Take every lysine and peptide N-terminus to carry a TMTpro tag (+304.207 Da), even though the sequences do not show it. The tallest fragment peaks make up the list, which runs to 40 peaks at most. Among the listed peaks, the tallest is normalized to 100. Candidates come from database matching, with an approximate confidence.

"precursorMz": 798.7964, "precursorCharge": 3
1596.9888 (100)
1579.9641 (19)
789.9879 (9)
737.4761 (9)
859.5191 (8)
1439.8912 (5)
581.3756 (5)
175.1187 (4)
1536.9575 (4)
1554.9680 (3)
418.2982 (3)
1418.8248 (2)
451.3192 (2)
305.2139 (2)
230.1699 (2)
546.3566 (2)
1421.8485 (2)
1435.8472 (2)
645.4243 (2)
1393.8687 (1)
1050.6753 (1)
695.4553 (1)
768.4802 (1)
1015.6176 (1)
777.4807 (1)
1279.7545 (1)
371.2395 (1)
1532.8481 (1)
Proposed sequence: DVVKPVQM[+15.9949]M[+15.9949]FQK
Confidence: tentative, 60%
Other candidates: another sequence or form [tentative, 40%]
Neutral mass: 2393.367 Da
Ions assigned: 305.2139 [intact tag], 451.3192 [y1], 1050.6753 [b4]

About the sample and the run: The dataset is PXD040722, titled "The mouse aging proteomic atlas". Derived from Mus musculus. Recorded for this sample: strain: C57BL/6J; genotype: wild type; mixed in run: ages 6, 15, 24 and 30 months. Enzymatic digestion was performed using trypsin. These spectra were measured on Orbitrap Fusion Lumos.